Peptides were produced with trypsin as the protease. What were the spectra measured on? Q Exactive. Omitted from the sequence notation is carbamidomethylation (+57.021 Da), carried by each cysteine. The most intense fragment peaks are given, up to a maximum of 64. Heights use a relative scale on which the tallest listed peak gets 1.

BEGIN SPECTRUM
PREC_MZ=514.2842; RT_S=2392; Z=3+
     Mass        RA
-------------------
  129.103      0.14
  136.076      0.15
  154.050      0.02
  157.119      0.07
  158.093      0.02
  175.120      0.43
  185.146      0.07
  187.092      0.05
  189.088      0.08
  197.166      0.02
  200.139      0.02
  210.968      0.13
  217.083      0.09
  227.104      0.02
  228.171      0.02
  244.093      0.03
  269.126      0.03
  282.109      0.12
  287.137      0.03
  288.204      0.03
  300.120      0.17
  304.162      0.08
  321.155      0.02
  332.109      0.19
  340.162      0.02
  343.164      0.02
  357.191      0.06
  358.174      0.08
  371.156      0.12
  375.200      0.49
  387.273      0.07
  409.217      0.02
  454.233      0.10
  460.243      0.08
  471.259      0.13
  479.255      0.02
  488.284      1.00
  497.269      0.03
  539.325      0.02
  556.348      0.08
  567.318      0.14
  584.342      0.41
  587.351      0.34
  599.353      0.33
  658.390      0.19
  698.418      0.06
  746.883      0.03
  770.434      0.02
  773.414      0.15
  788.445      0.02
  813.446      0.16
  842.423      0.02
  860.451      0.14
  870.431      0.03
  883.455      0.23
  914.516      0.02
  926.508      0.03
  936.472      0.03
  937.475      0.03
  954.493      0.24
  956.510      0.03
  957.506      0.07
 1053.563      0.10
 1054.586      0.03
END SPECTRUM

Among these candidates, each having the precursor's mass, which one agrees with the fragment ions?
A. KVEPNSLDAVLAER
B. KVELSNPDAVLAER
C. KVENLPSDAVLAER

Choice C (KVENLPSDAVLAER). Matching b and y ions: 11 for A, 11 for B and 16 for C.

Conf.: 99%
Fragment annotation: 158.093 y1-NH3; 175.120 y1; 228.171 b2; 244.093 int. EN; 282.109 int. PSD-H2O; 287.137 y2-NH3; 300.120 int. PSD; 304.162 y2; 343.164 int. VEN; 357.191 y3-H2O; 358.174 y3-NH3; 371.156 int. PSDA; 375.200 y3; 454.233 b4-NH3; 471.259 b4; 479.255 y9^2; 488.284 y4; 556.348 a5; 567.318 b5-NH3; 584.342 b5; 587.351 y5; 658.390 y6; 773.414 y7; 860.451 y8; 883.455 b8; 937.475 b9-NH3; 954.493 b9; 957.506 y9; 1053.563 b10